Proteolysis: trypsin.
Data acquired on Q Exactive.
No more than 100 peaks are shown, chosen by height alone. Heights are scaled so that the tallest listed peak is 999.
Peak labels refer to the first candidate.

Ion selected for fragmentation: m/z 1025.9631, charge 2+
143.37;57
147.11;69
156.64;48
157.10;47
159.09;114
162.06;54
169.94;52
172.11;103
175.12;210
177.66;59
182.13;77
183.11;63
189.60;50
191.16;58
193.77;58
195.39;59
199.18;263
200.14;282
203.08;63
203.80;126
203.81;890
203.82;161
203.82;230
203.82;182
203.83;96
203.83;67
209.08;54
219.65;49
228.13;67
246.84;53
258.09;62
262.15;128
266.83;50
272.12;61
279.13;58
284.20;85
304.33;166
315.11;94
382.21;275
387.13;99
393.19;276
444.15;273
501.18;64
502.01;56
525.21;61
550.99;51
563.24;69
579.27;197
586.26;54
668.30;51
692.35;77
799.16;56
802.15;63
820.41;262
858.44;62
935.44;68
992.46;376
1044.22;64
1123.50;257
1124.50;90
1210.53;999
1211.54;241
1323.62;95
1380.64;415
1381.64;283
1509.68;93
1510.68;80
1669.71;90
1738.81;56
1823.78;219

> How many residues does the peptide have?
A total of 18 residues.

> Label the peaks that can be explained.
int(VG) (157.10); Imm-W (159.09); y1+ (175.12); a2+ (200.14); b2+ (228.13); int(PC(cam)) (258.09); y2+ (262.15); int(GPC(cam)) (315.11); b4+ (382.21); int(PC(cam)E) (387.13); y3+ (393.19); int(GPC(cam)E) (444.15); b5-NH3+ (525.21); y4+ (579.27); y5+ (692.35); y6+ (820.41); y7+ (935.44); y8+ (992.46); y9+ (1123.50); y9+ M+1 (1124.50); y10+ (1210.53); y10+ M+1 (1211.54); y11+ (1323.62); y12+ (1380.64); y12+ M+1 (1381.64); y13+ (1509.68); y13+ M+1 (1510.68); y14+ (1669.71); y16+ (1823.78)

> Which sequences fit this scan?
QVGPC(cam)EGISMGDQLWMSR - confident

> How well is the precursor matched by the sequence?
m/z (calc) = 1025.9608; error = +2.2 ppm.

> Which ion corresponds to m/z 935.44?
The peak at m/z 935.44 is the ion y7+, which here means the last 7 residues (DQLWMSR), charge 1+.

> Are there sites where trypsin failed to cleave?
Missed sites: 0.

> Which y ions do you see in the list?
y1, y2, y3, y4, y5, y6, y7, y8, y9, y10, y11, y12, y13, y14 and y16.